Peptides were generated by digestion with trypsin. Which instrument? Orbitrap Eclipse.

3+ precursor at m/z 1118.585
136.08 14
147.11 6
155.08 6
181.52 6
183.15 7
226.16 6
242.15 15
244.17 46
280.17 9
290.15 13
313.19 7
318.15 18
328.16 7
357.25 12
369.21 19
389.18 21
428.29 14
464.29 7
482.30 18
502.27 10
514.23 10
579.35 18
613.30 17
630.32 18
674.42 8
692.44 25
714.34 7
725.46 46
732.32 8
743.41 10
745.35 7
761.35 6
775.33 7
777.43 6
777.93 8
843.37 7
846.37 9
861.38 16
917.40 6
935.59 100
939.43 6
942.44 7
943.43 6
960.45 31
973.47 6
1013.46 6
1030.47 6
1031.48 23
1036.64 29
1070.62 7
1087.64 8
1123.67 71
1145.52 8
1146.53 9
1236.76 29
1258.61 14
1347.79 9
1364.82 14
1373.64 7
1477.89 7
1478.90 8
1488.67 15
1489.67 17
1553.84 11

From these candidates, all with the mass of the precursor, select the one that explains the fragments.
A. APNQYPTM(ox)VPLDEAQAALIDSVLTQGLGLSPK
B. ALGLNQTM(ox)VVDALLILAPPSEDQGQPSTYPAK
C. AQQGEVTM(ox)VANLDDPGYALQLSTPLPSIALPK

C, AQQGEVTM(ox)VANLDDPGYALQLSTPLPSIALPK.

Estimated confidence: very strong, 99%
Matched peaks: 136.08: Y immonium; 147.11: y1; 155.08: internal PG; 226.16: y2-H2O; 242.15: internal LQ; 244.17: y2; 313.19: internal ALQ; 318.15: internal PGY; 328.16: b3; 357.25: y3; 369.21: internal PSIA; 389.18: internal PGYA; 428.29: y4; 482.30: internal PSIAL; 502.27: internal PGYAL; 514.23: b5; 579.35: internal PLPSIA; 613.30: b6; 630.32: internal PGYALQ; 714.34: b7; 725.46: y7; 843.37: b8-H2O; 861.38: b8; 935.59: y9; 942.44: b9-H2O; 943.43: b9-NH3; 960.45: b9; 1013.46: b10-H2O; 1031.48: b10; 1036.64: y10; 1123.67: y11; 1145.52: b11; 1146.53: b11 M+1; 1236.76: y12; 1258.61: b12; 1347.79: y13-NH3; 1364.82: y13; 1373.64: b13; 1477.89: y14; 1478.90: y14 M+1; 1488.67: b14; 1489.67: b14 M+1